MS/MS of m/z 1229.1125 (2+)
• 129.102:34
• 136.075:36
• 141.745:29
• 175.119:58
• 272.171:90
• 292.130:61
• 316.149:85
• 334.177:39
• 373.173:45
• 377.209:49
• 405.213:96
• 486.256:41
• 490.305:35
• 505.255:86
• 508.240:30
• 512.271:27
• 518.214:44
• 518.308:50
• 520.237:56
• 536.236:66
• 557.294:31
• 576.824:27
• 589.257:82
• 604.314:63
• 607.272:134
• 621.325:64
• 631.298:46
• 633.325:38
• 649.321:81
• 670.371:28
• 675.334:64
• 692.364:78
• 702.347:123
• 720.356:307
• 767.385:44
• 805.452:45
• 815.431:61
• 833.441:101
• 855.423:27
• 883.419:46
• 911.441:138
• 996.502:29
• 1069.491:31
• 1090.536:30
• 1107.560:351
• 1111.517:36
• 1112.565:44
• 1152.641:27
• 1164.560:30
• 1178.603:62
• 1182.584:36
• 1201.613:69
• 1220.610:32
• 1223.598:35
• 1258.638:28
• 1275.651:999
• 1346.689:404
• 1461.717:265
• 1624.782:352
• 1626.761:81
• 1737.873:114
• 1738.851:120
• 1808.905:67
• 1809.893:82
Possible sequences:
1. LSDLGYAIYDAPAPVGSYVQCVR, 99%
PTMs: none | Chemical formula: C111H169N27O34S | Monoisotopic mass: 2456.2046 Da | Precursor mass error: +2.4 ppm | Explained intensity: 74% | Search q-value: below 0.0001 | Protein: Endoribonuclease L-PSP (Amuc_1705, B2UMG7) | Taxon: Akkermansia muciniphila | Order not shown by the fragments: L1-D3, L4-G5, P14-V15, G16-S17, Y18-V19, Q20-V22
Fragment annotation:
- y1, 175.119
- y4, 505.255
- y6, 767.385
- y8, 911.441
- y10, 1107.560
- y11, 1178.603
- y12, 1275.651
- y13, 1346.689
- y14, 1461.717
- y15, 1624.782
- y16, 1737.873
- y17, 1808.905
- b3, 316.149
- b5, 486.256
- b6, 649.321
- b7, 720.356
- b8, 833.441
- b9, 996.502
- b10, 1111.517
- y10-NH3, 1090.536
- y12-NH3, 1258.638
- b7-H2O, 702.347
- b8-H2O, 815.431
- b11-H2O, 1164.560
- a6, 621.325
- a7, 692.364
- parent-NH3^2, 1220.610
- int. GYA, 292.130
- int. LGY, 334.177
- int. SDLG, 373.173
- int. LGYA, 405.213
- imm(Y), 136.075
- y17+i, 1809.893

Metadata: organism=Akkermansia muciniphila ATCC BAA-835. The sample: strain: MucT (ATCC BAA-835); material: cells; medium: basal medium; treatment: vehicle control; time: 21 h. Protease for the digest: trypsin. The measurements used Orbitrap Exploris 480 as the mass spectrometer and HCD for fragmentation.